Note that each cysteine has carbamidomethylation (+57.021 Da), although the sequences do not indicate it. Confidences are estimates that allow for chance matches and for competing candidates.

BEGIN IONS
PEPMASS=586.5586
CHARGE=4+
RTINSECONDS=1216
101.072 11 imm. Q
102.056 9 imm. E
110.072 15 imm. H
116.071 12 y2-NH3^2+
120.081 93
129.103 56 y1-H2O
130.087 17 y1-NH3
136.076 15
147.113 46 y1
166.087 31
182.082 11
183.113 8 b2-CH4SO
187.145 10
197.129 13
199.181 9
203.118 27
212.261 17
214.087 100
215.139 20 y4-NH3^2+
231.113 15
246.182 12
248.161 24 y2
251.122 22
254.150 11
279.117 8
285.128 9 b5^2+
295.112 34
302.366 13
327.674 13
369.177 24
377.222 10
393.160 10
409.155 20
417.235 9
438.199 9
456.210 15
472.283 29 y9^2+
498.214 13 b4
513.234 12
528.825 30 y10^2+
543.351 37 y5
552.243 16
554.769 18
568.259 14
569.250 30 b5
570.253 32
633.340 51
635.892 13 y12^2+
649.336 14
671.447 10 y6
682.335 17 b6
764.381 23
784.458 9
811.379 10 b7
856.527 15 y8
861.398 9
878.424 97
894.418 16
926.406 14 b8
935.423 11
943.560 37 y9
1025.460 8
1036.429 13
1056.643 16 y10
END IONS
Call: VM[Oxidation]NHAIEDM[Oxidation]TLISGQKPVVTK - 0.98
Elemental formula: C100H171N27O33S2
Calculated monoisotopic mass: 2342.1974 Da
Precursor error: +3.4 ppm
Matched intensity: 36%
Measured neutral mass: 2342.205 Da
Likely interfering peptide: FM[Oxidation]NMGAQMVK [z=2] - y2 at 246.182, b2 at 295.112, y3 at 377.222, b3 at 409.155, y6 at 633.340, y7 at 764.381, y8 at 878.424, y9 at 1025.460

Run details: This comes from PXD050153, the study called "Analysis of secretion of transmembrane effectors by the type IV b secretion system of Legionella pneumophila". The analysed material came from Legionella pneumophila. The protein sample was treated with trypsin for digestion. Instrument: Q Exactive (fragmentation by HCD).